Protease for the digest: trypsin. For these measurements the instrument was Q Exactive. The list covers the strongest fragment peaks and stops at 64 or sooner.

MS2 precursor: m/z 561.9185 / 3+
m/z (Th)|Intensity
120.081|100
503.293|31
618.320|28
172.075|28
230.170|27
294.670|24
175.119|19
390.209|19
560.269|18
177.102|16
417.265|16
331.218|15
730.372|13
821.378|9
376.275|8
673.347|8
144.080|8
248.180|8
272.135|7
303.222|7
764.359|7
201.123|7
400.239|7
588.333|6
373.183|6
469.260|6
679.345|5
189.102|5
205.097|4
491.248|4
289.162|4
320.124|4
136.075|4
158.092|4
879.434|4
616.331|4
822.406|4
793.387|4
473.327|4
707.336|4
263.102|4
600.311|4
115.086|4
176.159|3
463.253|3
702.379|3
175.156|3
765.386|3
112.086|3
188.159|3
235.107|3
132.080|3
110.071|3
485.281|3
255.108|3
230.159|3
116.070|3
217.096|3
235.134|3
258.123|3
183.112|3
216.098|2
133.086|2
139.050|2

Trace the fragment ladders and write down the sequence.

The precursor appears at m/z 561.9185 with charge 3+; its neutral mass is 1682.734 Da.

y series, read from the C-terminus, beginning at water plus a proton (19.018):
y1 175.119: +156.101 = R
y2 289.162: +114.043 = N
y3 390.209: +101.047 = T
y4 503.293: +113.084 = L/I
y5 618.320: +115.027 = D
y6 765.386: +147.066 = F
y7 822.406: +57.020 = G
y8 879.434: +57.028 = G
MH+ exceeds the last y ion by 804.31, corresponding to residues not identified by this step

b series | from N-terminus | start H+ (1.007):
b1 331.218: +330.211 = T with the terminal +229.16
b2 491.248: +160.030 = C(+57.02)

Between the cleavages of b 491.248 and y 879.434, by the precursor mass: 314.07 = residues not identified by this step

Sequence with mass gaps: [+229.1629]-TC[+57.0215]<314.07>GGFDLTNR. Read L as L or I.

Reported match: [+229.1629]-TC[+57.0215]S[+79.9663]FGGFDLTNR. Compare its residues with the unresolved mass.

The gap of 314.07 is S[+79.9663]F, calculated 314.067.
The whole peptide comes to 1682.733 Da, against 1682.734 measured.

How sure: confident
Ion assignments:
imm F 120.081
y4 503.293
y5 618.320
cleaved tag 230.170
y1 175.119
y3 390.209
b3-H3PO4 560.269
internal FG-CO 177.102
b1 331.218
b6-H3PO4 821.378
y2-NH3 272.135
a1 303.222
b5-H3PO4 764.359
y3-NH3 373.183
internal FG 205.097
b2 491.248
y2 289.162
internal GFD 320.124
y1-NH3 158.092
y8 879.434
y7 822.406
b4-H3PO4 707.336
internal FD 263.102
y5-H2O 600.311
a2 463.253
y6 765.386
imm R-NH3 112.086
internal FD-CO 235.107
y4-H2O 485.281
internal TN 216.098